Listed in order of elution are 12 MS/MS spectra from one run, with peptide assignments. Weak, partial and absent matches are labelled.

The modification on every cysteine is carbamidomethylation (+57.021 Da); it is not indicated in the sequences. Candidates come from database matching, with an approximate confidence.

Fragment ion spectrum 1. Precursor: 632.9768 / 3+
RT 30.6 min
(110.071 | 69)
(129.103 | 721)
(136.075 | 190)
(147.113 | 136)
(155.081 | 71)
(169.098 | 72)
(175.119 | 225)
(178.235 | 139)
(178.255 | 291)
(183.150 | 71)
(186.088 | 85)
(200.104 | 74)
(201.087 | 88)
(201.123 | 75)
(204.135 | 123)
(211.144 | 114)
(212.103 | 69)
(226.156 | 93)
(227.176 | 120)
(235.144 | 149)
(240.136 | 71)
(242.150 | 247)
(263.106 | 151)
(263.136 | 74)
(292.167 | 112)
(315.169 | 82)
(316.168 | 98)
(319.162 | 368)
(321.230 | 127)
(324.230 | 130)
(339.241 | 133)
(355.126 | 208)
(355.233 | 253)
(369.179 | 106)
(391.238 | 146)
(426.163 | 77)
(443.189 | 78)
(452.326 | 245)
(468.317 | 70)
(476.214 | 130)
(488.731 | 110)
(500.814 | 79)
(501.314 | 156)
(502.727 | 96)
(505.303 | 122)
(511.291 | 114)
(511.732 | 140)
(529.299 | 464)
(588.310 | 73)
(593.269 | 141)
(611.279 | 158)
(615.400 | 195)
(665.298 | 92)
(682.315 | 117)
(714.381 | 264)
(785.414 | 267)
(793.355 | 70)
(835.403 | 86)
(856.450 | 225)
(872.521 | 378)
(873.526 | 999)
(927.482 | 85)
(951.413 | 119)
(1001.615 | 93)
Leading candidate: QAGDAPAAEGTAAAGQPLDGK selected as M+1 (99%)
Mods: none
Matched intensity: 39%
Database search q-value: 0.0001
Marked peaks: y1-18 129.103; y5 529.299; y3 319.162; y8 785.414; y7 714.381; y9 856.450; b4-17 355.126; b7 611.279; b7-18 593.269; y1 147.113; y2 204.135; b11-18 951.413; b8 682.315; y5-18 511.291; int. PAAE 369.179; y10 927.482; int. TAAA 315.169; b5 443.189; b5-17 426.163; b2 200.104; int. APA 240.136; b9-18 793.355

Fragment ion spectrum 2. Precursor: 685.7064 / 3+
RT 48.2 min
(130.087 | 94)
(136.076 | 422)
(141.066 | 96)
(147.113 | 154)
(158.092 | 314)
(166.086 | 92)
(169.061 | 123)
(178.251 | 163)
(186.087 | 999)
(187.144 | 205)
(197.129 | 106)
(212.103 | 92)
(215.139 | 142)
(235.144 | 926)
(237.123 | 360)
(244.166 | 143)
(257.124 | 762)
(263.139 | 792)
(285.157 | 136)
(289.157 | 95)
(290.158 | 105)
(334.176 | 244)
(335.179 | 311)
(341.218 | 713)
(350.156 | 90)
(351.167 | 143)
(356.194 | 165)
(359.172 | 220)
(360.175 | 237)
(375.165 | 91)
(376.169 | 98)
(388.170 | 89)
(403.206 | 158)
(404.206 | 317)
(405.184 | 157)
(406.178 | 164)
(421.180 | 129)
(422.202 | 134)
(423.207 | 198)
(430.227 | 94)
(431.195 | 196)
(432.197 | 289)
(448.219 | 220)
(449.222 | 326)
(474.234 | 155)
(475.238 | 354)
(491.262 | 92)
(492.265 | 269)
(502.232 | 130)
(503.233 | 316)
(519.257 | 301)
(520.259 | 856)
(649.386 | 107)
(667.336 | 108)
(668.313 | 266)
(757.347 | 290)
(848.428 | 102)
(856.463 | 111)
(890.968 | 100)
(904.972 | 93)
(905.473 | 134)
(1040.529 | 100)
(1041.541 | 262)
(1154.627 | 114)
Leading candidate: GTRPETDPELRPQFALVK selected as M+1 (65%)
Marked peaks: b3^2+ 158.092; b7 757.347; y1 147.113; b16^2+ isotope 905.473; y11^2+ 649.386; b15^2+ 848.428; b2-18 141.066; y1-17 130.087; b16^2+ 904.972

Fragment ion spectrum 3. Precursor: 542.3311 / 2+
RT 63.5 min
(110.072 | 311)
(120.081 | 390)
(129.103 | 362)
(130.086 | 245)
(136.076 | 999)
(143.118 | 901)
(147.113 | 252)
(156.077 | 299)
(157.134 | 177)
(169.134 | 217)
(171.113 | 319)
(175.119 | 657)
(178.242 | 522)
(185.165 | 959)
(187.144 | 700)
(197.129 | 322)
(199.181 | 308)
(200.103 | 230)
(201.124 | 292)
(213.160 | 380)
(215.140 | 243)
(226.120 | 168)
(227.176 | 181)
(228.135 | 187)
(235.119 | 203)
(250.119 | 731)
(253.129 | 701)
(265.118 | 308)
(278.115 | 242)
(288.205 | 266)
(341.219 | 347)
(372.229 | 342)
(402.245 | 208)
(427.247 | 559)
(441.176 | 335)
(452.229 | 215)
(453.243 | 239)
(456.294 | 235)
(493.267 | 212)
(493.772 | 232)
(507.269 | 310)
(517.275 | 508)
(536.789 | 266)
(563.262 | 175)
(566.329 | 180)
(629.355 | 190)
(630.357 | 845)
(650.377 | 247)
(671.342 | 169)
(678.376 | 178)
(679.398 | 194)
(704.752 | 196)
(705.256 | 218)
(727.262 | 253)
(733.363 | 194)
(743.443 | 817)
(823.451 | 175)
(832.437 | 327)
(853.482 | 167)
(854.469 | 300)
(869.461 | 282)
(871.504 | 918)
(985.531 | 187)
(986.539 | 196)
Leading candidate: LVQIIN(+0.98)NLR (85%) or LVQIINN(+0.98)LR (10%)
The site of the modification is ambiguous.
Mods: deamidation on N6
Matched intensity: 29%
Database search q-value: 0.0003
Marked peaks, assuming the first: a2 185.165; y7 871.504; y5 630.357; y6 743.443; y1 175.119; y4 517.275; b2 213.160; b3 341.219; y6^2+ 372.229; y7-17 854.469; y2 288.205; y3 402.245

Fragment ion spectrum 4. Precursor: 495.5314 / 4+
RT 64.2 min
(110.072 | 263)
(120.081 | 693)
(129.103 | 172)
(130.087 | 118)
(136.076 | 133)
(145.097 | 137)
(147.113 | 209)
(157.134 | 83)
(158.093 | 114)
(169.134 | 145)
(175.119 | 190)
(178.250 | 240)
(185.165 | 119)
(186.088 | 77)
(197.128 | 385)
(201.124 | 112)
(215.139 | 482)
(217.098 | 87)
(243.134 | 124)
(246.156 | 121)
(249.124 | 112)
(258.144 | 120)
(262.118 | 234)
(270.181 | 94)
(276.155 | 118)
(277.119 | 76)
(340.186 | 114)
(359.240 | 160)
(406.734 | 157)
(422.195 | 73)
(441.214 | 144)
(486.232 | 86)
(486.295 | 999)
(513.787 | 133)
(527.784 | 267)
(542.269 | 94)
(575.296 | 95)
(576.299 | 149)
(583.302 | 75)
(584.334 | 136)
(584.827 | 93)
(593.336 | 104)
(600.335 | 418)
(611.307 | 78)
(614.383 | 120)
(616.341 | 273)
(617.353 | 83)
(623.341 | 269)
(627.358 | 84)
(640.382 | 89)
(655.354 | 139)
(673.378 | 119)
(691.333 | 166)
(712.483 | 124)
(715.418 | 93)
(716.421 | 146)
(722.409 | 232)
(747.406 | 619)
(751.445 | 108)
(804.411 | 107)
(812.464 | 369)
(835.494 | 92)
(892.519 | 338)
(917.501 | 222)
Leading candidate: TAMHHLLLHLPVEQLAR (99%)
Mods: none
Matched intensity: 22%
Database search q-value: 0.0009
Marked peaks: y7 812.464; y5 616.341; b9^2+ 527.784; immonium H 110.072; b8 917.501; y1 175.119; b6 691.333; y3 359.240; y7^2+ 406.734; a2 145.097; y2 246.156; b12-18^2+ 673.378; y1-17 158.093; b7 804.411

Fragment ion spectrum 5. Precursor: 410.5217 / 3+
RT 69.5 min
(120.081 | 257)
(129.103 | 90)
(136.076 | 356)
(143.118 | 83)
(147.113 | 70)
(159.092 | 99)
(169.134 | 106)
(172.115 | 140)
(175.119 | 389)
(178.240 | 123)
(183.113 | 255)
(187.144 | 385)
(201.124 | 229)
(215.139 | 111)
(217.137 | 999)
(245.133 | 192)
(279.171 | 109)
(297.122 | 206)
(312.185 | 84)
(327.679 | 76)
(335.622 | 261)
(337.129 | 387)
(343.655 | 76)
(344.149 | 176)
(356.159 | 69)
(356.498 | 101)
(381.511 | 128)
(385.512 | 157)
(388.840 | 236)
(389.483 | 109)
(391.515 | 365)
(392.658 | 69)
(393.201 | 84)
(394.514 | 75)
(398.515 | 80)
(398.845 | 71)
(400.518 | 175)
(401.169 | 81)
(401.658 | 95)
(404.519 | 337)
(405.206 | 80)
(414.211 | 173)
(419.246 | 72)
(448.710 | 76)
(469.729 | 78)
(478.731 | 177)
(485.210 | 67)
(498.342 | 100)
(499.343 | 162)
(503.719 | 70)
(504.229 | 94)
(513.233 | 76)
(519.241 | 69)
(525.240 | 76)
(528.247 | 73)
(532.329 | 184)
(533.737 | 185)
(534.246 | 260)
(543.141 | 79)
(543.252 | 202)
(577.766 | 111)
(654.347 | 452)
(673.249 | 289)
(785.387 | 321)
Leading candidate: GSEELGSILMR and a calcium ion in place of two protons (+37.947 Da), position not fixed by the fragments (90%)
Marked peaks: y1 175.119; y10^3+ 391.515; p-18^3+ 404.519; y9-18^2+ 534.246; y9^2+ 543.252; y4 532.329; y8^2+ 478.731; y10-18^2+ 577.766; y8-18^2+ 469.729; y3 419.246

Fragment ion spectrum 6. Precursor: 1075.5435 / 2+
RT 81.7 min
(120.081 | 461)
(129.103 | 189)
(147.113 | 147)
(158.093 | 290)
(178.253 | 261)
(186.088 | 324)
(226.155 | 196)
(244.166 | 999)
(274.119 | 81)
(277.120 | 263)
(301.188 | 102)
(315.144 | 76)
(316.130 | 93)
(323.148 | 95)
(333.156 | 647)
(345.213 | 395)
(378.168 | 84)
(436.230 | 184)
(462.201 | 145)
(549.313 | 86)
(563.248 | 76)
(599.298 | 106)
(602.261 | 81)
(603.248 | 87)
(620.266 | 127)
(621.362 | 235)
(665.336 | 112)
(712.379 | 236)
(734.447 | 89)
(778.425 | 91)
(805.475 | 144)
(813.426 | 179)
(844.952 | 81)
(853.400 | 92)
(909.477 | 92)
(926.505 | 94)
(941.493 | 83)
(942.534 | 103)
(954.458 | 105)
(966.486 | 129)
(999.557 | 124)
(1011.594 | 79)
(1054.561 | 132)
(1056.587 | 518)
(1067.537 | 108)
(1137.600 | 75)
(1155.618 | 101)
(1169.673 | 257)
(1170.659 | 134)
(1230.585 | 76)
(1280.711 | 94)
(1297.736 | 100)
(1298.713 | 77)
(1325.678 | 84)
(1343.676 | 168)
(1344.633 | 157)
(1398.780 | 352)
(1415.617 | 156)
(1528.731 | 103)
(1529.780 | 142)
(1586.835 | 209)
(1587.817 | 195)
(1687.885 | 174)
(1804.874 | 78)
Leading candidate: NAFETGMTQLGGHAIYLTPK selected as M+1 (99%)
Mods: none
Matched intensity: 66%
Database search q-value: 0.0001
Marked peaks: y2 244.166; b3 333.156; y10 1056.587; immonium F 120.081; y3 345.213; y13 1398.780; b2 186.088; a2 158.093; int. FE 277.120; y11 1169.673; y5 621.362; y15 1586.835; y2-18 226.155; y1-18 129.103; y16 1687.885; y1 147.113; b4 462.201; y7 805.475; b6 620.266; y9 999.557; b15 1528.731; y8 942.534; y12 1297.736; int. GGHA 323.148; y12-17 1280.711; b3-17 316.130; y6 734.447; b6-17 603.248; int. FET 378.168; b6-18 602.261; b17 1804.874; b3-18 315.144; b5 563.248

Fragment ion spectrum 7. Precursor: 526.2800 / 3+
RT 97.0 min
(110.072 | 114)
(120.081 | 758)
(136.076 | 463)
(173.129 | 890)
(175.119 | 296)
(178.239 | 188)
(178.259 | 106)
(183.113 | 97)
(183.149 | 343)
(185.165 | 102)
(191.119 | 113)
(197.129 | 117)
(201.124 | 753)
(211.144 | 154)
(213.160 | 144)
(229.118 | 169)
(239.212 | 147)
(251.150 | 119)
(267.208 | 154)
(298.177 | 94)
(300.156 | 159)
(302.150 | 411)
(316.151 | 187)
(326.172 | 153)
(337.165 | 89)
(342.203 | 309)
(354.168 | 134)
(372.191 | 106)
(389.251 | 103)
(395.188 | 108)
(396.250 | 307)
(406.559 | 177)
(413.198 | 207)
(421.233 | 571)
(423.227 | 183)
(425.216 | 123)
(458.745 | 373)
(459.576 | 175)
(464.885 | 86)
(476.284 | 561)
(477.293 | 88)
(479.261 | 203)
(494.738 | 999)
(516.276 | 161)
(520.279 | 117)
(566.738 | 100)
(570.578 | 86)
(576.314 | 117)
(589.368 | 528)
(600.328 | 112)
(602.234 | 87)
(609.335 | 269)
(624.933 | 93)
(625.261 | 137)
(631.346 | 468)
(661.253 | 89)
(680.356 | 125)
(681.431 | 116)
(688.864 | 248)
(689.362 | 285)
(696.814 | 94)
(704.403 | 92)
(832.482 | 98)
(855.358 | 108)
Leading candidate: SIDPIVPLDISITR with a calcium ion in place of two protons (+37.947 Da); the site is not settled (90%)
Marked peaks: a2 173.129; b2 201.124; y11^3+ 421.233; y4 476.284; y5 589.368; y11^2+ 631.346; y1 175.119; y12^2+ isotope 689.362; y12^2+ 688.864; b3 316.151; y12^3+ 459.576; int. IDP 326.172; p-18^3+ 520.279; y3 389.251; b2-18 183.113; b7-18 704.403

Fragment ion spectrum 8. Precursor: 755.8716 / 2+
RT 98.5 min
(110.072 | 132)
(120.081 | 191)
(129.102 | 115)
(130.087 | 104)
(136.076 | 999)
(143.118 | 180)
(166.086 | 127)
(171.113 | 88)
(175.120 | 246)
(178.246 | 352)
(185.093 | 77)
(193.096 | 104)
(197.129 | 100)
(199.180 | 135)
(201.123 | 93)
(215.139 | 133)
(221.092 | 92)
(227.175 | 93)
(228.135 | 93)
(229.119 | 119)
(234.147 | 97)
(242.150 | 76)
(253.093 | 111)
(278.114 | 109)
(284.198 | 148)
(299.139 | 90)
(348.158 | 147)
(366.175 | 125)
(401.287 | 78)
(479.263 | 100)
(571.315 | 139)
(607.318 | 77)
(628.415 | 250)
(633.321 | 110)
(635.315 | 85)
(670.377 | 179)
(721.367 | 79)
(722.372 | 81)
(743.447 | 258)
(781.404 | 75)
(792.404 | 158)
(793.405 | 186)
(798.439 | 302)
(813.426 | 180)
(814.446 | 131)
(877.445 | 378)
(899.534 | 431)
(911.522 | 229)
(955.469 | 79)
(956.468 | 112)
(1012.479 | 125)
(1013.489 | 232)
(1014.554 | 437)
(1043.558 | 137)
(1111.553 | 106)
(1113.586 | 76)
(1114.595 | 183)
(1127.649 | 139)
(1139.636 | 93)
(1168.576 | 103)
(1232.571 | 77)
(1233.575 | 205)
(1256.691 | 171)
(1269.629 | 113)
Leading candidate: HDIIQNAYGYGLF (98%)
Mods: none
Matched intensity: 24%
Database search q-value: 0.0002
Organism: Moorella thermoacetica
Marked peaks: immonium Y 136.076; immonium F 120.081; b7 792.404; immonium H 110.072; y1 166.086; b3 366.175; b9 1012.479; b2 253.093; int. GYG 278.114; b4 479.263; b6 721.367; b8 955.469; b5 607.318; b11 1232.571

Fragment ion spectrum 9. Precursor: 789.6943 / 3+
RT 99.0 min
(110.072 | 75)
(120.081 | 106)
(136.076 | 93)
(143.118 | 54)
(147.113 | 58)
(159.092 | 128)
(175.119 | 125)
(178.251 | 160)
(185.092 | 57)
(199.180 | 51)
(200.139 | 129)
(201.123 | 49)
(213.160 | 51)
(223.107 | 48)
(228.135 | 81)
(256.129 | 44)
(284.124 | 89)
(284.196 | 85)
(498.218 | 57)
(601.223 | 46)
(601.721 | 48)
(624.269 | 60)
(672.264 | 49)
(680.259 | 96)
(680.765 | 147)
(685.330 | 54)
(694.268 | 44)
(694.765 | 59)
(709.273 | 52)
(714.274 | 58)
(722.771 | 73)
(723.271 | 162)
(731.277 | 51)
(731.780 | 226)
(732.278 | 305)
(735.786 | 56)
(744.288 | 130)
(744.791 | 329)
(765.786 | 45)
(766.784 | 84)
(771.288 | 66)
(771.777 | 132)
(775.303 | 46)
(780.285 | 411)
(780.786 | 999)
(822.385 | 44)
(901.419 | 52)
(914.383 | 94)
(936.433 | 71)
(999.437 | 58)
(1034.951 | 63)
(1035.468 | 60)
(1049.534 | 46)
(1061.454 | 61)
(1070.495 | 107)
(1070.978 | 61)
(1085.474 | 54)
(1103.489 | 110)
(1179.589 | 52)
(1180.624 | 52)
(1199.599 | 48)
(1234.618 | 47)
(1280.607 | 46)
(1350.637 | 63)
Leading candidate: NLAAGIPDEVDNALNHYEFAR and a calcium ion in place of two protons (+37.947 Da), position not fixed by the fragments (90%)
Marked peaks: a2 200.139; y1 175.119; y19^2+ 1070.495; immonium F 120.081; y15^2+ 914.383; immonium Y 136.076; b2 228.135; immonium H 110.072; y7 936.433; y18^2+ 1034.951; b19^2+ 1061.454; y17^2+ 999.437; y5 685.330; y10 1234.618; y8 1049.534; y6 822.385

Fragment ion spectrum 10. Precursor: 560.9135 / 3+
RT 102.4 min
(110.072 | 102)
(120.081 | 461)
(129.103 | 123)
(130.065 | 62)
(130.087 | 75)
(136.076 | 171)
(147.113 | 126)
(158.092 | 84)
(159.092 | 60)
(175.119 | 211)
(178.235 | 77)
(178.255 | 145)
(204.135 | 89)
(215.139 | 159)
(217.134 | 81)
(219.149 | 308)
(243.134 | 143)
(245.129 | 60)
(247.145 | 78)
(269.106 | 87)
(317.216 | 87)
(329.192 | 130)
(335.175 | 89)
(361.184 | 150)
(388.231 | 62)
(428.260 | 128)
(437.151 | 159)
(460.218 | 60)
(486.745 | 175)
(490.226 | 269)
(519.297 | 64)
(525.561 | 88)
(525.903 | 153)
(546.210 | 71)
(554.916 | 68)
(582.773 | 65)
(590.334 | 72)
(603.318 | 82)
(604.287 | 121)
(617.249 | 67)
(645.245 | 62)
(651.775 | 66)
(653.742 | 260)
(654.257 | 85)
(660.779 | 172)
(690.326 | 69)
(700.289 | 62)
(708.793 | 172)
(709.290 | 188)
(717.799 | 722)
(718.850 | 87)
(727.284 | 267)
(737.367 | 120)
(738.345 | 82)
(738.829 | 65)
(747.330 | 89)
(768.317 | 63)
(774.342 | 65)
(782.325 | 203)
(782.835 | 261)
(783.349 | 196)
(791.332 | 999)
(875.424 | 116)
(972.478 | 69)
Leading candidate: VFNSEEEAFAAIMGK with a calcium ion in place of two protons (+37.947 Da); the site is not settled (90%)
Marked peaks: y14^2+ 791.332; y13^2+ 717.799; immonium F 120.081; a2 219.149; y14-18^2+ 782.325; y13-17^2+ 709.290; y13-18^2+ 708.793; y12^2+ 660.779; b3 361.184; y1 147.113; y1-18 129.103; y2 204.135; y3 335.175; b2 247.145; y1-17 130.087; y6 590.334; p-18^3+ 554.916; y12-18^2+ 651.775; y5 519.297

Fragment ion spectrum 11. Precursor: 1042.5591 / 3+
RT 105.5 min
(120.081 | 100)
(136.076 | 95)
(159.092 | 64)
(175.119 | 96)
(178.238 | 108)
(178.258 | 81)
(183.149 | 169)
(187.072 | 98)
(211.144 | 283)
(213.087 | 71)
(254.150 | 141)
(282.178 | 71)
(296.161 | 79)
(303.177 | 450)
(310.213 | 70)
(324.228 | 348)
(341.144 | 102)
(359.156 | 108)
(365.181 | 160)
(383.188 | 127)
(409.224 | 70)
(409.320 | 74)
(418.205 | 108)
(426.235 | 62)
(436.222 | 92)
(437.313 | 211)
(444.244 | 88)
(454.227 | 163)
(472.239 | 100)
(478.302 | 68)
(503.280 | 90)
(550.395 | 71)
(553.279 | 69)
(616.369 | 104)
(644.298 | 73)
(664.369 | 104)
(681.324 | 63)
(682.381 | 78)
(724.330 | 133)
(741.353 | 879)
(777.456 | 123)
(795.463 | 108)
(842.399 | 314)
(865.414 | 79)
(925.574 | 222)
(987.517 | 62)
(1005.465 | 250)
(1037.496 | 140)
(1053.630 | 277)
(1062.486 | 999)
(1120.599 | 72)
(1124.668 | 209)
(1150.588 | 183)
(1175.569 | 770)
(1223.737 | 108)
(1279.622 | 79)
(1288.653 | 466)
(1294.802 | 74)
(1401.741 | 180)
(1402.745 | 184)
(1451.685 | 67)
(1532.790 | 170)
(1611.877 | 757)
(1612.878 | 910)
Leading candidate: SNAVDHLQTAIENGFAYAVAGAPLVIADGLK (90%)
Mods: none
Matched intensity: 14%
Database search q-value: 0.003
Organism: Moorella thermoacetica
Marked peaks: y11 1053.630; y9 925.574; y12 1124.668; b11 1150.588; b10 1037.496; y13 1223.737; y6 616.369; immonium F 120.081; immonium Y 136.076; y5 503.280; b8 865.414; b12 1279.622

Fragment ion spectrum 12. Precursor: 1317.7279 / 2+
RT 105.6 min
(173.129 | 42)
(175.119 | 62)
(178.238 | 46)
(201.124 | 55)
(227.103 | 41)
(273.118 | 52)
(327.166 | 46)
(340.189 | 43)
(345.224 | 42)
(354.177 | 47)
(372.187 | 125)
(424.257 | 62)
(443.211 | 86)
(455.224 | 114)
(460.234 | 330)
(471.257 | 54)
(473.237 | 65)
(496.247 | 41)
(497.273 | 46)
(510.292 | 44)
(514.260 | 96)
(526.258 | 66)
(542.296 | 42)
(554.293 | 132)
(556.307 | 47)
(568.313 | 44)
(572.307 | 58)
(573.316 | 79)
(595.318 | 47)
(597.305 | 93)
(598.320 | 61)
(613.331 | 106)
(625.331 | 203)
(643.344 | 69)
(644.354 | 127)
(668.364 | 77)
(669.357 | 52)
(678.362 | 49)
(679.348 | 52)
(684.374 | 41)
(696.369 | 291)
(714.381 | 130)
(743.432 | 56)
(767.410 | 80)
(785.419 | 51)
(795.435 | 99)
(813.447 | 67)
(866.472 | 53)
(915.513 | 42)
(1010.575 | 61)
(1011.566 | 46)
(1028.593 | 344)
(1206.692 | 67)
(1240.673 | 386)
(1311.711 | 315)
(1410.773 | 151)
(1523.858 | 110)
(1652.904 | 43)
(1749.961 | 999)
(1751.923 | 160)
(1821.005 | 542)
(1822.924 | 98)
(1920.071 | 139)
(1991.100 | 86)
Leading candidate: TVGSQVAAVAPELVAPDLTAVALPGMR selected as M+1 (99%)
Mods: none
Matched intensity: 77%
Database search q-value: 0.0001
Marked peaks: y17 1749.961; y18 1821.005; y12 1240.673; y10 1028.593; y4 460.234; y13 1311.711; b8-18 696.369; b7-18 625.331; y14 1410.773; y19 1920.071; b6-18 554.293; b8 714.381; y6 644.354; int. VGSQ 372.187; b5-18 455.224; y15 1523.858; b9-18 795.435; y4-17 443.211; y20 1991.100; y5 573.316; b7 643.344; b9 813.447; b5 473.237; y1 175.119; y10-18 1010.575; b6 572.307; y7 743.432; b2 201.124; b10-18 866.472; int. GSQ 273.118; b4-18 327.166; y10-17 1011.566; int. PELVA 510.292; int. PEL 340.189; y16 1652.904; a2 173.129; y9 915.513; int. PE 227.103

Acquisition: Species of origin: Moorella thermoacetica ATCC 39073. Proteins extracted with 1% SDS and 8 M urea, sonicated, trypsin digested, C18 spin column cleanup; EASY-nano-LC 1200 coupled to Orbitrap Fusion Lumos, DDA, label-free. Conditions of this sample: strain: ATCC 39073. The proteins underwent trypsin digestion. Measured on Orbitrap Fusion Lumos (HCD).